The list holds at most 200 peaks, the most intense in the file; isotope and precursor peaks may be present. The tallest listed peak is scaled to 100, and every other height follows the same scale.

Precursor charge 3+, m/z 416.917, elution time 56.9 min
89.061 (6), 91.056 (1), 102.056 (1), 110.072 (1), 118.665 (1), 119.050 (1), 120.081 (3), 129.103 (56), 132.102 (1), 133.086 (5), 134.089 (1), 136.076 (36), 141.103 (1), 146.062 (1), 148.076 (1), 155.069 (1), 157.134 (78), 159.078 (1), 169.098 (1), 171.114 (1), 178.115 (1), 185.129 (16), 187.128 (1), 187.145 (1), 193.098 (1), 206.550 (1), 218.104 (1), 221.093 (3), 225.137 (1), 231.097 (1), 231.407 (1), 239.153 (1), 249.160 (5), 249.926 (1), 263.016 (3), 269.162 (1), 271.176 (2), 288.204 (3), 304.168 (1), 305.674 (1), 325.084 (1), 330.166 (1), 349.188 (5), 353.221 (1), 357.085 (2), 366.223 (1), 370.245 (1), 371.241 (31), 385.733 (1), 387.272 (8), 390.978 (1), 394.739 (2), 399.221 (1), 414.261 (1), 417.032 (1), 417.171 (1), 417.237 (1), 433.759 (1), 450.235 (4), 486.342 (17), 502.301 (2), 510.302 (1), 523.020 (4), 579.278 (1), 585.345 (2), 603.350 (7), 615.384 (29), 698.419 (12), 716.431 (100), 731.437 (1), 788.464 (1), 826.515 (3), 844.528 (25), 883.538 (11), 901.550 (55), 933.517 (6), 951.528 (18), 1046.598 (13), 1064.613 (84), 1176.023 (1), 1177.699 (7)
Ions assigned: 132.102 is y1 +L | 288.204 is y2 +R | 387.272 is y3 +V | 486.342 is y4 +V | 615.384 is y5 +E | 716.431 is y6 +T | 844.528 is y7 +K | 901.550 is y8 +G | 1064.613 is y9 +Y | 1177.699 is y10 +L | 185.129 is b2 +AL | 271.176 is y2-NH3 | 370.245 is y3-NH3 | 698.419 is y6-H2O | 826.515 is y7-H2O | 883.538 is y8-H2O | 1046.598 is y9-H2O | 157.134 is a2 | 193.098 is int(YG-CO) | 221.093 is int(YG) | 231.097 is int(TE) | 330.166 is int(TEV) | 349.188 is int(YGK) | 450.235 is int(YGKT) | 102.056 is E immonium | 136.076 is Y immonium
Best hit: ALYGKTEVVRL (0.99)
PTMs: none; Formula: C57H97N15O16; Calculated monoisotopic mass: 1247.7238 Da; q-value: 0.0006; Protein: Caskin-2 (CASKIN2, Q8WXE0)

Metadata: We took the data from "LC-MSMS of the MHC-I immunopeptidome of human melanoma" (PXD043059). The sample was prepared from Homo sapiens. Sample conditions: extract: MHC class I immunoprecipitated peptides. Measurement was carried out with no protease digestion. Mass spectrometer used: orbitrap.